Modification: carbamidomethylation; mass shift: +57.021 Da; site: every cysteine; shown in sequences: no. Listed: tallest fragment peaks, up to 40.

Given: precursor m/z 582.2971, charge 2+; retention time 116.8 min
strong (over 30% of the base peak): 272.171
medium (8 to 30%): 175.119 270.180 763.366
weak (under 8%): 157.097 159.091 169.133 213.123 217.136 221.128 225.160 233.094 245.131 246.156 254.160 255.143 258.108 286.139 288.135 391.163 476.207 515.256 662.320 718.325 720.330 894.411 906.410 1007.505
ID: GVLMTFGADPR (confidence 99%)
Formula: C51H82N14O15S
Mass error: -0.7 ppm
Explained intensity: 84%
Bonds covered: 7 of 10
Protein match: Amino acid binding protein (PA4913, Q9HUQ0)
Species: Pseudomonas aeruginosa
Observed mass: 1162.580 Da
Order taken from the database: G1-V2, G7-D9
Interpreted peaks:
- 157.097: b2
- 175.119: y1
- 217.136: int(LM-CO)
- 233.094: int(MT)
- 245.131: int(LM)
- 254.160: y2-H2O
- 255.143: y2-NH3
- 270.180: b3
- 272.171: y2
- 391.163: int(FGAD)
- 515.256: y5
- 662.320: y6
- 763.366: y7
- 894.411: y8

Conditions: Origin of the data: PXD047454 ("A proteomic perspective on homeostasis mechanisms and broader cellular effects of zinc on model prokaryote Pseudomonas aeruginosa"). The sample under study is from Pseudomonas aeruginosa PAO1. Recorded for this sample: material: cells; medium: M9 minimal medium; time: 16 h (mid-log phase). Protein digestion was performed with trypsin. The spectra were recorded on Q Exactive.